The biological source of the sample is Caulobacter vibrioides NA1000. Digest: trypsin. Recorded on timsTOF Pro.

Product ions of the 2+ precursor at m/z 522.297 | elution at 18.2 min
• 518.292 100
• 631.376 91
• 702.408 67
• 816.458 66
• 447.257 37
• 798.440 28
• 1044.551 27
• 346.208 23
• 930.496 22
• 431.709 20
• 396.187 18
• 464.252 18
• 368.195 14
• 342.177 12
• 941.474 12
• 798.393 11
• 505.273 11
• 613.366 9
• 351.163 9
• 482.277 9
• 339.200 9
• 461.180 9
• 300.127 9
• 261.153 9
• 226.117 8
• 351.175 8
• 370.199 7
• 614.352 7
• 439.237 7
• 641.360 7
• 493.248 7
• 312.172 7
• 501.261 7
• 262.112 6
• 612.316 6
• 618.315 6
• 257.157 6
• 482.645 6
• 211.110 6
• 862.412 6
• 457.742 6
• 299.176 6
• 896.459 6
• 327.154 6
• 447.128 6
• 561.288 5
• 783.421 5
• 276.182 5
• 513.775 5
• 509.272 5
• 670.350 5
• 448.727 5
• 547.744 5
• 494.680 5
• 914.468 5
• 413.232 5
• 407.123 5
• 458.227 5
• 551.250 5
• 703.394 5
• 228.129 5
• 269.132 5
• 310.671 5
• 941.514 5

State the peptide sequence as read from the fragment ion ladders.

A precursor at m/z 522.297 with charge 2+ means a neutral mass of 1042.579 Da.

Take water plus a proton (19.018) as the start and read the y series from the C-terminus:
y ion 346.208: +327.190 = a gap, left open
y ion 447.257: +101.049 = T
y ion 518.292: +71.035 = A
y ion 631.376: +113.084 = L/I
y ion 702.408: +71.032 = A
y ion 816.458: +114.050 = N
y ion 930.496: +114.038 = N
How far from the last y ion to MH+? 113.09 = L/I

Reading, N- to C-terminus: LNNALAT[327.190 Da] (unresolved stretches are given as masses). Any L could be I.

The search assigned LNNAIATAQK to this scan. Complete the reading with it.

327.190 Da is AQK, whose residues add up to 327.191.
Whole peptide: calculated 1042.577 Da, measured 1042.579.

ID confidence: 0.99
Peak assignments: 346.208 -> y3+ | 447.257 -> y4+ | 518.292 -> y5+ | 631.376 -> y6+ | 702.408 -> y7+ | 816.458 -> y8+ | 930.496 -> y9+ | 342.177 -> b3+ | 501.261 -> y5-NH3+ | 613.366 -> y6-H2O+ | 614.352 -> y6-NH3+ | 798.440 -> y8-H2O+ | 211.110 -> b2-NH3+ | 396.187 -> b4-NH3+ | 509.272 -> b5-NH3+ | 513.775 -> parent-NH3++